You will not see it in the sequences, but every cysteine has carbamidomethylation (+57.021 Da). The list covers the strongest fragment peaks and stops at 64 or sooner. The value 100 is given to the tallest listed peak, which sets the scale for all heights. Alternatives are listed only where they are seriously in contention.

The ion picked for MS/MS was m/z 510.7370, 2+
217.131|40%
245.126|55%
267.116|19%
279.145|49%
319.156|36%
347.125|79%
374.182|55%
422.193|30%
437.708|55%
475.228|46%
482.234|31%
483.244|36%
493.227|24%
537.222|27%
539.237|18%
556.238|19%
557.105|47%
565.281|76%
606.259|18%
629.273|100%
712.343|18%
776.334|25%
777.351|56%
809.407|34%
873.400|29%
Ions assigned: 217.131 -> a2 | 245.126 -> b2 | 374.182 -> b3-H2O | 475.228 -> b4-CH4SO | 482.234 -> y4 | 539.237 -> b4 | 629.273 -> y5 | 712.343 -> y6-CH4SO | 776.334 -> y6 | 873.400 -> y7
Possible identities:
  FPFM(+15.99)FMGK [probable, 85%]
  FPFMFM(+15.99)GK [unlikely, 15%]
Elemental formula: C50H69N9O10S2
Calculated monoisotopic mass: 1019.4609 Da
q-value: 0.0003
Residues whose order the peaks leave open: F5-K8

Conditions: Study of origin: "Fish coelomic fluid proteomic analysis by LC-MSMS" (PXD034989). The protease here was trypsin. Note that the instrument was timsTOF Pro.